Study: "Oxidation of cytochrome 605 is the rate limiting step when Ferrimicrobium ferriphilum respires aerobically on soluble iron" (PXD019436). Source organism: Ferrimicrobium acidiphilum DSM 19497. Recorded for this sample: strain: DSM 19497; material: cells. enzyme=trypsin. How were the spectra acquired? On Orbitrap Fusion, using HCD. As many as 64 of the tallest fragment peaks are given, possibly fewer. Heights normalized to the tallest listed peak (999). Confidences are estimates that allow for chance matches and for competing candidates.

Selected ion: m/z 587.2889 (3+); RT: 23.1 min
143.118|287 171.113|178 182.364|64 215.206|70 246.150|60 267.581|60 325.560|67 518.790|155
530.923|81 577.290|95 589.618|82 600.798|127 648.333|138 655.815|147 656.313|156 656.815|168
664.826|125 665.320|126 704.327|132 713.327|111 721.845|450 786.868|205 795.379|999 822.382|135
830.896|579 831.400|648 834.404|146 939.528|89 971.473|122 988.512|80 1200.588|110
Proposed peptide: VAFNQTQHWATTNGGK
Posterior probability: 99%
Formula: C77H114N24O24
Share of listed intensity explained: 82%
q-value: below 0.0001
Taxon: Ferrimicrobium acidiphilum
Annotated peaks:
143.118 a2
171.113 b2
577.290 y6
600.798 y11^2+
648.333 y7
655.815 y12-H2O^2+
656.313 y12-NH3^2+
656.815 y12-NH3^2+ isotope
664.826 y12^2+
713.327 y13-NH3^2+
721.845 y13^2+
786.868 y14-NH3^2+
795.379 y14^2+
822.382 y15-NH3^2+
830.896 y15^2+
831.400 y15^2+ isotope
834.404 y8
971.473 y9
1200.588 y11